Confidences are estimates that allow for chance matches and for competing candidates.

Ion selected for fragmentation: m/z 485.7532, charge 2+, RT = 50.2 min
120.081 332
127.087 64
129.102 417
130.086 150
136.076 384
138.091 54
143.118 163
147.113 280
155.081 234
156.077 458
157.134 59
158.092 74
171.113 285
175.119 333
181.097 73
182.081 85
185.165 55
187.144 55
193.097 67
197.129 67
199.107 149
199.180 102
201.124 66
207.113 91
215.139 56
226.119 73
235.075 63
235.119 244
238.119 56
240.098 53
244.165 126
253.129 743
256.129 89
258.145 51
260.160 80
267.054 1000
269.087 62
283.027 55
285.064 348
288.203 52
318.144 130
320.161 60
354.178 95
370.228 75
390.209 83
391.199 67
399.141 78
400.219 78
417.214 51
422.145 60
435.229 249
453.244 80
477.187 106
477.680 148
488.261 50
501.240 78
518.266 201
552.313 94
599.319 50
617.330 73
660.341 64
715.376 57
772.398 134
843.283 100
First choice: TPGYVVTPH (firm, 99%)
Mods: none | Monoisotopic mass: 969.4920 Da | Precursor mass error: -0.1 ppm | Cleavages seen: 8 of 8 | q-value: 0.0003 | Taxon: Homo sapiens | Observed mass: 969.492 Da | Peptide ends: one end was not made by the enzyme
Annotated peaks:
136.076,imm Y
156.077,y1
171.113,a2
181.097,b2-H2O
199.107,b2
235.119,y2-H2O
238.119,b3-H2O
253.129,y2
256.129,b3
318.144,int(PGY)
320.161,int(GYV)
354.178,y3
417.214,int(PGYV)
435.229,y8²⁺
453.244,y4
518.266,b5
552.313,y5
599.319,b6-H2O
617.330,b6
715.376,y6
772.398,y7

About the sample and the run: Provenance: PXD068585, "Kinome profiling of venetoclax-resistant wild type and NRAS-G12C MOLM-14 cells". The biological source of the sample is Homo sapiens. Sample conditions: strain: MOLM-14; material: cells; genotype: NRAS G12C; extract: multiplexed kinase inhibitor bead enrichment. The proteins were cleaved with trypsin. These are HCD spectra acquired on Q Exactive HF.